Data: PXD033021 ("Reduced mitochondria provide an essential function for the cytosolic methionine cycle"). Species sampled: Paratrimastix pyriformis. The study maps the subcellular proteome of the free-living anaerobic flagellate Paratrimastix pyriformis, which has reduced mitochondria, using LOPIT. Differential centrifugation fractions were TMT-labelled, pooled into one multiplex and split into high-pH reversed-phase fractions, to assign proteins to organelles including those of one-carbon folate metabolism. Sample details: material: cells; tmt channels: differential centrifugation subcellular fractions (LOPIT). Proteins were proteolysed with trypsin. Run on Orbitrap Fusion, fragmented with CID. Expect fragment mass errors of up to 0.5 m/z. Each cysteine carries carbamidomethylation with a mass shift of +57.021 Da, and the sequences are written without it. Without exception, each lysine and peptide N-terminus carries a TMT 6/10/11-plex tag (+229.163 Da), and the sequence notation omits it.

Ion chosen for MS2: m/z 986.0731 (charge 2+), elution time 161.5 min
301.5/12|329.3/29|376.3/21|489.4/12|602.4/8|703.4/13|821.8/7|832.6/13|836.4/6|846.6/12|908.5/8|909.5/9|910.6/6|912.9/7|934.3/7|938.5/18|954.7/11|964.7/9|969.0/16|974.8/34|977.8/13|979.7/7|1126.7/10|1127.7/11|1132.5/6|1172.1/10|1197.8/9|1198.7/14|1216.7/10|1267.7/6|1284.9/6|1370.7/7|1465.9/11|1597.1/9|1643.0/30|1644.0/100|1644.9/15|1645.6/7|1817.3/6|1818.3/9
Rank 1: VPFNSAFFETILK
Confidence in the match: firm, 99%
Modified residues: only the fixed ones
Share of listed intensity explained: 40%
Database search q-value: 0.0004
Source protein: RING-type domain-containing protein (PAPYR_2627, A0ABQ8UUW8)
Position in protein: 38-50
Species: Paratrimastix pyriformis
Neutral mass: 1970.132 Da
Order taken from the database: P2-N4
Annotation:
* 974.8 = b(7)-H2O
* 1643.0 = y(12)
* 329.3 = b(1)
* 376.3 = y(1)
* 832.6 = y(5)
* 703.4 = y(4)
* 489.4 = y(2)
* 1465.9 = b(11)-NH3
* 1126.7 = y(7)
* 1197.8 = y(8)
* 964.7 = a(7)
* 602.4 = y(3)
* 979.7 = y(6)
* 1284.9 = y(9)
* 1267.7 = y(9)-NH3